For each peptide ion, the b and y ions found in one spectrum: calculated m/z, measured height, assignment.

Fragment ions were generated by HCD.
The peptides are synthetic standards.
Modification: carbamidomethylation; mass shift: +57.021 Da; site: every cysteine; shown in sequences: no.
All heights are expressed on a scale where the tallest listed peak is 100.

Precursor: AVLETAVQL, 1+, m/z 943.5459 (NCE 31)
1) 171.1128 = 31 "b2"
2) 260.1605 = 38 "y2"
3) 284.1969 = 37 "b3"
4) 359.2289 = 12 "y3"
5) 413.2395 = 40 "b4"
6) 514.2871 = 56 "b5"
7) 531.3137 = 4 "y5"
8) 585.3243 = 100 "b6"
9) 684.3926 = 26 "b7"

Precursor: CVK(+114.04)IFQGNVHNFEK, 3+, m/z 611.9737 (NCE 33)
1) 147.1128 = 50 "y1"
2) 260.1064 = 38 "b2"
3) 276.1554 = 12 "y2"
4) 337.6665 = 21 "y5^2"
5) 387.2007 = 8 "y6^2"
6) 423.2238 = 18 "y3"
7) 444.2221 = 7 "y7^2"
8) 472.7329 = 9 "y8^2"
9) 502.2442 = 61 "b3"
10) 537.2667 = 57 "y4"
11) 610.2964 = 34 "y10^2"
12) 615.3283 = 22 "b4"
13) 649.3271 = 12 "b10^2"
14) 666.8384 = 29 "y11^2"
15) 674.3256 = 96 "y5"
16) 762.3967 = 16 "b5"
17) 773.3940 = 21 "y6"
18) 787.9073 = 27 "y12^2"
19) 887.4370 = 21 "y7"
20) 944.4584 = 100 "y8"
21) 947.4767 = 11 "b7"
22) 1072.5171 = 16 "y9"
23) 1219.5854 = 46 "y10"

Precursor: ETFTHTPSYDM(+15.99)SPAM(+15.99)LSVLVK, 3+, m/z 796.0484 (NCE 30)
1) 147.1128 = 42 "y1"
2) 246.1812 = 23 "y2"
3) 359.2653 = 22 "y3"
4) 458.3337 = 7 "y4"
5) 487.2912 = 93 "y9^2"
6) 530.8072 = 10 "y10^2"
7) 545.3657 = 25 "y5"
8) 590.2513 = 22 "b10^2"
9) 658.4498 = 25 "y6"
10) 717.3203 = 55 "b6"
11) 805.4852 = 30 "y7"
12) 876.5223 = 25 "y8"
13) 973.5751 = 100 "y9"
14) 1060.6071 = 28 "y10"
15) 1064.4684 = 18 "b9"
16) 1179.4952 = 28 "b10"
17) 1413.5627 = 10 "b12"

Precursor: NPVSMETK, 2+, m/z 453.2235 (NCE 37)
1) 147.1128 = 38 "y1"
2) 212.1030 = 10 "b2"
3) 248.1605 = 100 "y2"
4) 311.1714 = 8 "b3"
5) 377.2031 = 34 "y3"
6) 396.2020 = 10 "y7^2"
7) 398.2034 = 1 "b4"
8) 508.2436 = 46 "y4"
9) 595.2756 = 82 "y5"
10) 694.3440 = 34 "y6"
11) 791.3968 = 4 "y7"

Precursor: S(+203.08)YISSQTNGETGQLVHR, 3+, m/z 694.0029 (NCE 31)
1) 175.1190 = 28 "y1"
2) 312.1779 = 55 "y2"
3) 411.2463 = 30 "y3"
4) 524.3303 = 18 "y4"
5) 555.7861 = 3 "y10^2"
6) 606.3100 = 12 "y11^2"
7) 652.3889 = 3 "y5"
8) 670.3393 = 8 "y12^2"
9) 709.4104 = 29 "y6"
10) 713.8553 = 40 "y13^2"
11) 757.3713 = 100 "y14^2"
12) 810.4581 = 35 "y7"
13) 813.9133 = 74 "y15^2"
14) 895.4450 = 6 "y16^2"
15) 996.5221 = 32 "y9"
16) 1110.5651 = 41 "y10"
17) 1211.6127 = 49 "y11"
18) 1339.6713 = 11 "y12"
19) 1426.7034 = 17 "y13"
20) 1513.7354 = 35 "y14"
21) 1626.8195 = 3 "y15"

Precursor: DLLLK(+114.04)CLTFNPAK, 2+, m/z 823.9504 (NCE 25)
1) 147.1128 = 9 "y1"
2) 218.1499 = 4 "y2"
3) 229.1183 = 37 "b2"
4) 315.2027 = 58 "y3"
5) 342.2024 = 80 "b3"
6) 429.2456 = 32 "y4"
7) 455.2864 = 26 "b4"
8) 576.3140 = 23 "y5"
9) 596.8108 = 31 "y9^2"
10) 653.3528 = 84 "y10^2"
11) 666.8527 = 2 "b10^2"
12) 677.3617 = 41 "y6"
13) 697.4243 = 28 "b5"
14) 709.8948 = 97 "y11^2"
15) 766.4369 = 12 "y12^2"
16) 790.4457 = 22 "y7"
17) 857.4550 = 8 "b6"
18) 950.4764 = 100 "y8"
19) 970.5390 = 14 "b7"
20) 1071.5867 = 9 "b8"
21) 1192.6143 = 76 "y9"
22) 1218.6552 = 14 "b9"
23) 1305.6984 = 37 "y10"
24) 1332.6980 = 21 "b10"
25) 1418.7825 = 7 "y11"
26) 1500.7880 = 5 "b12"

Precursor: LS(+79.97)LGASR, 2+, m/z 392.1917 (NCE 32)
1) 175.1190 = 20 "y1"
2) 262.1510 = 9 "y2"
3) 281.0897 = 6 "b2"
4) 333.1881 = 10 "y3"
5) 390.2096 = 100 "y4"
6) 503.2936 = 37 "y5"
7) 670.2920 = 3 "y6"

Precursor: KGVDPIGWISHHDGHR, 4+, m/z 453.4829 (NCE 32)
1) 175.1190 = 23 "y1"
2) 186.1237 = 2 "b2"
3) 285.1921 = 14 "b3"
4) 311.1462 = 6 "y5^2"
5) 312.1779 = 3 "y2"
6) 369.1993 = 27 "y3"
7) 379.6757 = 19 "y6^2"
8) 400.2191 = 50 "b4"
9) 423.1917 = 35 "y7^2"
10) 479.7337 = 40 "y8^2"
11) 484.2263 = 15 "y4"
12) 497.2718 = 47 "b5"
13) 546.2708 = 1 "b15^3"
14) 572.7734 = 15 "y9^2"
15) 601.2841 = 100 "y10^2"
16) 610.3559 = 7 "b6"
17) 621.2852 = 36 "y5"
18) 657.8262 = 3 "y11^2"
19) 667.3774 = 10 "b7"
20) 758.3441 = 12 "y6"
21) 845.3761 = 24 "y7"
22) 853.4567 = 3 "b8"
23) 958.4602 = 6 "y8"

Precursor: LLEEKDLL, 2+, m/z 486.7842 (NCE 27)
1) 132.1019 = 27 "y1"
2) 227.1754 = 44 "b2"
3) 245.1860 = 3 "y2"
4) 356.2180 = 4 "b3"
5) 430.2422 = 7 "y7^2"
6) 488.3079 = 14 "y4"
7) 617.3505 = 21 "y5"
8) 728.3825 = 48 "b6"
9) 746.3931 = 100 "y6"
10) 841.4666 = 19 "b7"
11) 859.4771 = 33 "y7"

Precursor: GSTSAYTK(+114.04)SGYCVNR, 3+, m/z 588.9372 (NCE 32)
1) 145.0608 = 8 "b2"
2) 175.1190 = 11 "y1"
3) 274.6341 = 2 "y4^2"
4) 289.1619 = 14 "y2"
5) 356.1658 = 3 "y5^2"
6) 388.2303 = 17 "y3"
7) 548.2609 = 47 "y4"
8) 549.2615 = 22 "y8^2"
9) 599.7853 = 26 "y9^2"
10) 681.3170 = 13 "y10^2"
11) 711.3243 = 21 "y5"
12) 716.8355 = 5 "y11^2"
13) 760.3516 = 7 "y12^2"
14) 768.3458 = 57 "y6"
15) 855.3777 = 100 "y7"
16) 1097.5156 = 16 "y8"
17) 1198.5634 = 11 "y9"
18) 1361.6267 = 2 "y10"

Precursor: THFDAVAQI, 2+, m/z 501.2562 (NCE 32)
1) 132.1019 = 65 "y1"
2) 239.1139 = 34 "b2"
3) 260.1605 = 24 "y2"
4) 336.1610 = 3 "b6^2"
5) 371.6796 = 4 "b7^2"
6) 386.1823 = 15 "b3"
7) 430.2660 = 8 "y4"
8) 501.2092 = 20 "b4"
9) 501.3031 = 12 "y5"
10) 572.2463 = 89 "b5"
11) 671.3148 = 100 "b6"
12) 742.3519 = 35 "b7"

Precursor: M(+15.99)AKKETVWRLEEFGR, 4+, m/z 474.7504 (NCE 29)
1) 159.0948 = 1 "b4^3"
2) 175.1190 = 2 "y1"
3) 190.1080 = 1 "y3^2"
4) 219.0798 = 2 "b2"
5) 232.1404 = 4 "y2"
6) 302.6598 = 4 "b5^2"
7) 353.1836 = 3 "b6^2"
8) 379.2088 = 9 "y3"
9) 397.8805 = 2 "y9^3"
10) 402.7178 = 2 "b7^2"
11) 453.7432 = 8 "y7^2"
12) 463.5833 = 2 "b11^3"
13) 506.5975 = 2 "b12^3"
14) 508.2514 = 6 "y4"
15) 517.2756 = 4 "y12^3"
16) 546.7829 = 100 "y8^2"
17) 559.9739 = 7 "y13^3"
18) 583.6530 = 11 "y14^3"
19) 596.3171 = 31 "y9^2"
20) 604.3123 = 2 "b5"
21) 637.2940 = 2 "y5"
22) 646.8409 = 23 "y10^2"
23) 711.3622 = 8 "y11^2"
24) 750.3781 = 2 "y6"
25) 759.3927 = 1 "b12^2"
26) 775.4097 = 5 "y12^2"

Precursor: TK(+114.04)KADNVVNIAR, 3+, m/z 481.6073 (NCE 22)
1) 175.1190 = 2 "y1"
2) 237.1452 = 2 "y4^2"
3) 246.1561 = 6 "y2"
4) 286.6794 = 9 "y5^2"
5) 329.6796 = 4 "b5^2"
6) 336.2136 = 2 "y6^2"
7) 344.1928 = 5 "b2"
8) 359.2401 = 10 "y3"
9) 386.7010 = 6 "b6^2"
10) 436.2352 = 58 "b7^2"
11) 473.2831 = 100 "y4"
12) 485.7694 = 32 "b8^2"
13) 486.2671 = 13 "y9^2"
14) 542.7909 = 6 "b9^2"
15) 550.3146 = 7 "y10^2"
16) 572.3515 = 84 "y5"
17) 599.3329 = 3 "b10^2"
18) 658.3519 = 5 "b5"
19) 671.4199 = 5 "y6"
20) 772.3948 = 7 "b6"
21) 785.4628 = 3 "y7"
22) 871.4632 = 16 "b7"
23) 970.5316 = 2 "b8"
24) 971.5269 = 1 "y9"